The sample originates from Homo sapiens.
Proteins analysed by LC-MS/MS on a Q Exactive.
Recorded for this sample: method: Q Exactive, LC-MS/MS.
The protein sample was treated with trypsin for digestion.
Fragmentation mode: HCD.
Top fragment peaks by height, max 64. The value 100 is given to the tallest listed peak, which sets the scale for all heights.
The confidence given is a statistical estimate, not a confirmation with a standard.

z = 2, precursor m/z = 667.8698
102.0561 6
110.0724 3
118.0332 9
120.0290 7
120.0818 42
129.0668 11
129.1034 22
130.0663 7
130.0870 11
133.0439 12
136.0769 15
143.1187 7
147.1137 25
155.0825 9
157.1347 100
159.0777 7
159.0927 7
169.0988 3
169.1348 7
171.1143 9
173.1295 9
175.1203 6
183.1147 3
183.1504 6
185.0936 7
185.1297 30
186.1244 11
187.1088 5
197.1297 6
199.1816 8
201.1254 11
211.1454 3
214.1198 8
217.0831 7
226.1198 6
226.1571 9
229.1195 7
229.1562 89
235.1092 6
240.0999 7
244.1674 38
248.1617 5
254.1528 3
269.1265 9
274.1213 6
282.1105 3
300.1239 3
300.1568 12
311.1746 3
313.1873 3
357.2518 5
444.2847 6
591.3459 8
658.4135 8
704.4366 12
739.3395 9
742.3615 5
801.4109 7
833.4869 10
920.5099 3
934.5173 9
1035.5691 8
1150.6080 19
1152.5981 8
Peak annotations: imm(F) at 120.0818, y(1)-H2O at 129.1034, y(1)-NH3 at 130.0870, y(1) at 147.1137, a(2) at 157.1347, internal-SL-CO at 173.1295, internal-SL-H2O at 183.1147, internal-LP-CO at 183.1504, b(2) at 185.1297, internal-SL at 201.1254, internal-LP at 211.1454, internal-DT at 217.0831, y(2)-H2O at 226.1571, internal-ID at 229.1195, internal-FS at 235.1092, y(2) at 244.1674, b(3) at 300.1568, y(3) at 357.2518, y(4) at 444.2847, y(6) at 704.4366, y(7) at 833.4869, y(9) at 1035.5691, y(10) at 1150.6080
Possible sequences:
- AIDTTQ[Deamidated]LFSLPK (confidence 0.99)
Modifications: deamidation on Q6 | Chemical formula: C61H99N13O20 | Error: +9.1 ppm | Share of listed intensity explained: 52% | Bond coverage: 8 of 11 | From protein: Phosphoenolpyruvate carboxykinase [GTP], mitochondrial (PCK2, Q16822) | Taxon: Homo sapiens | Neutral mass: 1333.725 Da | Residues the ladder does not order: A1-I2, L7-F8